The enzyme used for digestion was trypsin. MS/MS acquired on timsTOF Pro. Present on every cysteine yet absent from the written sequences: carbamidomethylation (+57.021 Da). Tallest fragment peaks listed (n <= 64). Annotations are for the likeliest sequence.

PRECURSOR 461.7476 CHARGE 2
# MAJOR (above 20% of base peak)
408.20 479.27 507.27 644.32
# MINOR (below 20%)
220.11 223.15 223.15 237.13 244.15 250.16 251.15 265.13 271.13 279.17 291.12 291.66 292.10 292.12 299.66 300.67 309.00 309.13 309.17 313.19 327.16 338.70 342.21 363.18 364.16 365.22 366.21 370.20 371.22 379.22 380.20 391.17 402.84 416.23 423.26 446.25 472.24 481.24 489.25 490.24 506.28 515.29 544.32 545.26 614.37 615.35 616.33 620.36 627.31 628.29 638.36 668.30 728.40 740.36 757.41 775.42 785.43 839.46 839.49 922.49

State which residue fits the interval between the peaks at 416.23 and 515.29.
Here the gap is 99.06, a match for valine (V) with its residue mass of 99.07.

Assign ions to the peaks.
279.17	y2+
416.23	y3+
515.29	y4+
614.37	y5+
728.40	y6+
785.43	y7+
309.13	b3+
408.20	b4+
507.27	b5+
644.32	b6+
757.41	b7+
291.12	b3-H2O+
292.10	b3-NH3+
391.17	b4-NH3+
489.25	b5-H2O+
490.24	b5-NH3+
370.20	b7-H2O++
380.20	a4+
479.27	a5+
616.33	a6+
922.49	precursor+
223.15	int(HL-CO)
237.13	int(VH)
251.15	int(HL)

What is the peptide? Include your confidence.
HGNVVHLF, very high

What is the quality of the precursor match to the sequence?
A theoretical m/z of 461.7483 puts the error at -1.6 ppm.